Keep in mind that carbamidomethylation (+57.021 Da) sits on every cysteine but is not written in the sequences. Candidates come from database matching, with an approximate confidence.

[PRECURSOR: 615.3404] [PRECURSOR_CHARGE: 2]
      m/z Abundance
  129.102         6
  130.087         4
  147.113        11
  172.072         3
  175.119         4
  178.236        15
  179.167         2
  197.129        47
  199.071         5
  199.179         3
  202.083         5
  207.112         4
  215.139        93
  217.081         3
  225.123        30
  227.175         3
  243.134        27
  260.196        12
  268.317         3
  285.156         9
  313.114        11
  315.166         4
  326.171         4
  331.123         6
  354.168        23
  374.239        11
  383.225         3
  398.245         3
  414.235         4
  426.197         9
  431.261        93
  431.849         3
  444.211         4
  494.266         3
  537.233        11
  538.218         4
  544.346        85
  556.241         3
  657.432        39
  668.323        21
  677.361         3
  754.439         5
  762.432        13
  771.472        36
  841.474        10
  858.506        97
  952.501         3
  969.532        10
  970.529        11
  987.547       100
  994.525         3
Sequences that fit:
1. ELESNLLGNLK	99%
PTMs: none
Formula: C53H92N14O19
Monoisotopic mass: 1228.6663 Da
Precursor error: -0.1 ppm
Cleavages seen: 9 of 10
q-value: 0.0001
Protein match: RNA-binding protein 41-like (LOC113500357, A0A7E5W8X2)
Location: 132-142
Species: Trichoplusia ni
Precursor neutral mass: 1228.666 Da
Residues the ladder does not order: E1-L2
Interpreted peaks: y9 at 987.55, y8 at 858.51, a2 at 215.14, y4 at 431.26, y5 at 544.35, y6 at 657.43, y7 at 771.47, b2-H2O at 225.12, b2 at 243.13, b3-H2O at 354.17, b6-H2O at 668.32, y2 at 260.20, y9-NH3 at 970.53, y1 at 147.11, internal ESN-H2O at 313.11, y3 at 374.24, y9-H2O at 969.53, y8-NH3 at 841.47, internal LGN at 285.16, internal ESN at 331.12, y1-H2O at 129.10, y7-NH3 at 754.44, internal ES-H2O at 199.07, internal SN at 202.08, internal LESN at 444.21, internal SNL at 315.17, y4-NH3 at 414.24, y1-NH3 at 130.09, internal LL at 227.18, internal ES at 217.08, internal LL-CO at 199.18, internal GN at 172.07

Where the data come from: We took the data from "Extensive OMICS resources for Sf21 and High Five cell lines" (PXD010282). Species in the dataset: Spodoptera frugiperda and Trichoplusia ni. Sample details: strain: High Five; material: cells; extract: tryptic peptides, high pH reversed-phase prefractionated; method: MaxQuant Andromeda peak list, HCD FTMS. Cleavage enzyme: trypsin. Processing: isotope clusters collapsed and converted to charge 1; other peaks left as measured.